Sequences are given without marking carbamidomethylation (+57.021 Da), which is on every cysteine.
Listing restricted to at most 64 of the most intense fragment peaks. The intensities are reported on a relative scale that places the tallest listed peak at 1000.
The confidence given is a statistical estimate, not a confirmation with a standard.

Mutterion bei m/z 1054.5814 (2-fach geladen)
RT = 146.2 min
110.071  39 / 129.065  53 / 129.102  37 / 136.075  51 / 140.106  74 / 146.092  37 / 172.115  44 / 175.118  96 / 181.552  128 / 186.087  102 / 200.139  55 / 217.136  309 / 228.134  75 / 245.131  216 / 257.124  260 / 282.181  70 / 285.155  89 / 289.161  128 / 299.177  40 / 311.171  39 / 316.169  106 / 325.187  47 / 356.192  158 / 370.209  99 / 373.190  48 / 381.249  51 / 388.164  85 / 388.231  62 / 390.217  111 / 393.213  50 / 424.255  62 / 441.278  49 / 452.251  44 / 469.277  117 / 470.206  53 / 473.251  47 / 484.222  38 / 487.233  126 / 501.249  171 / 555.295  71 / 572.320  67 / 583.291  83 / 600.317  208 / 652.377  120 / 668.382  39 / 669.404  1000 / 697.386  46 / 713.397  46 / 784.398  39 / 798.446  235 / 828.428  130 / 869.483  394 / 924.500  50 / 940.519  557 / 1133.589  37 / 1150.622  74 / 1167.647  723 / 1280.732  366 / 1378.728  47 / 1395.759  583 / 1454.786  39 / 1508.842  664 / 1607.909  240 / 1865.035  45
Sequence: MIAGQVLDINLAAEPK(+56.03)VNR, 90%
Modified residues: propionylation on K16 | Elemental formula: C92H158N26O28S | Explained intensity: 83% | Backbone bonds with an ion: 15 of 18 | Residues the ladder does not order: M1-I2, N10-L11, P15-K16
Annotation: 129.07 -> internal-AG | 175.12 -> y1 | 186.09 -> internal-GQ | 200.14 -> internal-QV-CO | 217.14 -> a2 | 228.13 -> internal-QV | 245.13 -> b2 | 257.12 -> internal-AGQ | 282.18 -> internal-PK(+56.03) | 285.16 -> internal-GQV | 289.16 -> y2 | 316.17 -> b3 | 356.19 -> internal-AGQV | 370.21 -> internal-IAGQ | 373.19 -> b4 | 381.25 -> internal-PK(+56.03)V | 388.23 -> y3 | 473.25 -> a5 | 484.22 -> b5-NH3 | 501.25 -> b5 | 572.32 -> a6 | 583.29 -> b6-NH3 | 600.32 -> b6 | 652.38 -> y5-NH3 | 669.40 -> y5 | 713.40 -> b7 | 798.45 -> y6 | 828.43 -> b8 | 869.48 -> y7 | 940.52 -> y8 | 1150.62 -> b11-H2O | 1167.65 -> y10 | 1280.73 -> y11 | 1378.73 -> y12-NH3 | 1395.76 -> y12 | 1508.84 -> y13 | 1607.91 -> y14

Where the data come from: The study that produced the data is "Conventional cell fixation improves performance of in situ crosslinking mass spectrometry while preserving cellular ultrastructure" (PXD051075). Species listed for the study: Escherichia coli and Homo sapiens. Sample details: strain: A549; material: cells; treatment: 4% formaldehyde fixation; dose: 1 mM labeling reagent; time: 30 min labeling; medium: Ham's F-12K with 10% FBS. Digest: trypsin. MS/MS on Orbitrap Eclipse, fragmentation by HCD.